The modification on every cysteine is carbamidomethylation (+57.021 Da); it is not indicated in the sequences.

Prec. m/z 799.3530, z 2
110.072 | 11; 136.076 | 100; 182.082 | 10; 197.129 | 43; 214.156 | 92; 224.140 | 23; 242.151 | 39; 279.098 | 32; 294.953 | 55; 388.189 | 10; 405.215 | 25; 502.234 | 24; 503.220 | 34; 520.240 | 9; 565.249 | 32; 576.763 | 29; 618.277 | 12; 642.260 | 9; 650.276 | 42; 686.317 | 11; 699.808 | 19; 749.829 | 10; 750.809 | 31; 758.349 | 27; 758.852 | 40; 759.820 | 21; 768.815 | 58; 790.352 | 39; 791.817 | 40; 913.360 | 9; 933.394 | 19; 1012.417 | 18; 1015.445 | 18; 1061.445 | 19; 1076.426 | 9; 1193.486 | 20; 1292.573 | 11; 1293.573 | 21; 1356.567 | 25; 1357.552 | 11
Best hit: QLYDQQEQHM[Oxidation]VY
Estimated probability: 90%
Mods: oxidation on M10
Chemical formula: C69H100N18O24S
Bond coverage: 5 of 11
Source protein: Protein Mdm4 (MDM4, O15151)
Residues: 64-75
Species: Homo sapiens
Annotation: 182.082 is y1, 565.249 is y4, 1193.486 is y9, 1356.567 is y10, 242.151 is b2, 405.215 is b3, 520.240 is b4, 933.394 is y7-NH3, 1061.445 is y8-NH3, 224.140 is b2-H2O, 388.189 is b3-NH3, 502.234 is b4-H2O, 503.220 is b4-NH3, 758.349 is b6-H2O, 1015.445 is b8-H2O, 576.763 is b9-H2O^2, 650.276 is b10-H2O^2, 699.808 is b11-H2O^2, 214.156 is a2, 790.352 is precursor-H2O^2, 279.098 is int YD, 110.072 is immonium H, 136.076 is immonium Y

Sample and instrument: Origin (species): Homo sapiens. Ions fragmented via HCD.